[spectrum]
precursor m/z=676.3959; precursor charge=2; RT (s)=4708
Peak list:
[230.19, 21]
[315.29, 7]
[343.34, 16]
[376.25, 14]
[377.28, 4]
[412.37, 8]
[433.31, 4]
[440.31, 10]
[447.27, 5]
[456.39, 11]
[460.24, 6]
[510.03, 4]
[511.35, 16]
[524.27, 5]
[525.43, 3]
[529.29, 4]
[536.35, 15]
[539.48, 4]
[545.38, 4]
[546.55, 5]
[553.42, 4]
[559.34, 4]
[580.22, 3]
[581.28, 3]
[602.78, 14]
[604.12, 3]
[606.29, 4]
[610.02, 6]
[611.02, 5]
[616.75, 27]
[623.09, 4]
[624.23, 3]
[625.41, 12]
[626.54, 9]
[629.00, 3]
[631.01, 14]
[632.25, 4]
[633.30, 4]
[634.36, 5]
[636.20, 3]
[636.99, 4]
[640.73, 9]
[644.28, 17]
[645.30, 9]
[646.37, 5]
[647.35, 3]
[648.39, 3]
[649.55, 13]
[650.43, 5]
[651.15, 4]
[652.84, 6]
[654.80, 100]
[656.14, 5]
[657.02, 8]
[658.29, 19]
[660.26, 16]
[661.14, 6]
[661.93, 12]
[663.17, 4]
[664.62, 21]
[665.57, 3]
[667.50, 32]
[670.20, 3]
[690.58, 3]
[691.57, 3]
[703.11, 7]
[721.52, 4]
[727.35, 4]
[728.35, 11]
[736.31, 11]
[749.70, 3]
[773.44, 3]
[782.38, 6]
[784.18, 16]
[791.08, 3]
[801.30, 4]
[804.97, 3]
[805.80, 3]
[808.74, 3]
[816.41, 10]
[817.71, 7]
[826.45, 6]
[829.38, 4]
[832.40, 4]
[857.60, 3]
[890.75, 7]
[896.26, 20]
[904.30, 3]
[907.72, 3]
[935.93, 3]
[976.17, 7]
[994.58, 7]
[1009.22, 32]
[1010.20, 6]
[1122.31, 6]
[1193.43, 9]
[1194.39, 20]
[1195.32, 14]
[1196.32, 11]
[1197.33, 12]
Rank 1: [TMT6plex]-ILC[Carbamidomethyl]ISC[Carbamidomethyl]K[TMT6plex]
Certainty: 55%
Other candidates: [TMT6plex]-ILC[Carbamidomethyl]SIC[Carbamidomethyl]K[TMT6plex], 10%; [TMT6plex]-LIC[Carbamidomethyl]SLC[Carbamidomethyl]K[TMT6plex], 5%
Interpreted peaks, assuming the first:
315.29 → a1
343.34 → b1
376.25 → y1
377.28 → y1 isotope
456.39 → b2
536.35 → y2
606.29 → y3-NH3
667.50 → p-H2O++
736.31 → y4
816.41 → b5
896.26 → y5
1009.22 → y6
1010.20 → y6 isotope

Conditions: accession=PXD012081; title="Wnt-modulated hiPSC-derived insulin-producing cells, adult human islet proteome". This sample is of Homo sapiens origin. Sample details: run type: fraction series; material: hiPSC-derived pancreatic endocrine cells and adult pancreatic islets (mixed in TMT pool); extract: basic pH reversed-phase peptide fraction. The sample was digested using trypsin. The fragmentation method was CID, and the measurements were made on Orbitrap Fusion. Fragment tolerance: 0.5 m/z.